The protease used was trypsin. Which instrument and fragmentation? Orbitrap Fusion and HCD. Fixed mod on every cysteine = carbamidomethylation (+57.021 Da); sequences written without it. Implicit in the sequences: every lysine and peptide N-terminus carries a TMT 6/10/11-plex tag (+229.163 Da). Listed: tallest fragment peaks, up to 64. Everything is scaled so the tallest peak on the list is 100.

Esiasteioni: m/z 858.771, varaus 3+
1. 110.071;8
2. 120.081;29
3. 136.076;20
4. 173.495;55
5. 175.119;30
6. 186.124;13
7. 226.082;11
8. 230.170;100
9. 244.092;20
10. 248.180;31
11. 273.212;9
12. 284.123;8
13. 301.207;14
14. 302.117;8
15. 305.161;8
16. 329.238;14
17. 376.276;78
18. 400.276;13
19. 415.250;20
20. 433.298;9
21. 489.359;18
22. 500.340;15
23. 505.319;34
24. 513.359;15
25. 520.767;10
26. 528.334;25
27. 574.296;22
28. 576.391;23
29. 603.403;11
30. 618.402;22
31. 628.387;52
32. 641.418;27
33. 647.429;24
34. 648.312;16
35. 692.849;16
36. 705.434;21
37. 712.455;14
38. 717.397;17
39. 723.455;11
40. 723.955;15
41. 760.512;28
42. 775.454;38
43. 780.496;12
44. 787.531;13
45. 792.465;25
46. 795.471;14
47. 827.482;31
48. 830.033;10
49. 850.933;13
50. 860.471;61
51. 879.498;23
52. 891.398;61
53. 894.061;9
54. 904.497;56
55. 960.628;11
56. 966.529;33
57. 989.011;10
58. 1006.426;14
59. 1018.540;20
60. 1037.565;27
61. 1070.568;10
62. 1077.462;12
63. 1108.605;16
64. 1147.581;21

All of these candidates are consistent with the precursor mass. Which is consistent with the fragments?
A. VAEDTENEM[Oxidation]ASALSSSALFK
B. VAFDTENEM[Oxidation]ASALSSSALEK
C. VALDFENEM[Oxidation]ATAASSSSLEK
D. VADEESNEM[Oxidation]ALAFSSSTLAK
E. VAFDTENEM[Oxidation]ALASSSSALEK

Best fit: C

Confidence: 99%
Annotated peaks:
  230.170 intact tag
  376.276 y1
  904.497 b6
  628.387 b4
  775.454 b5
  505.319 y2
  966.529 y7
  120.081 immonium F
  1037.565 y8
  792.465 y5
  879.498 y6
  618.402 y3
  705.434 y4
  1147.581 b8
  1018.540 b7
  1108.605 y9
  513.359 b3
  329.238 b1
  400.276 b2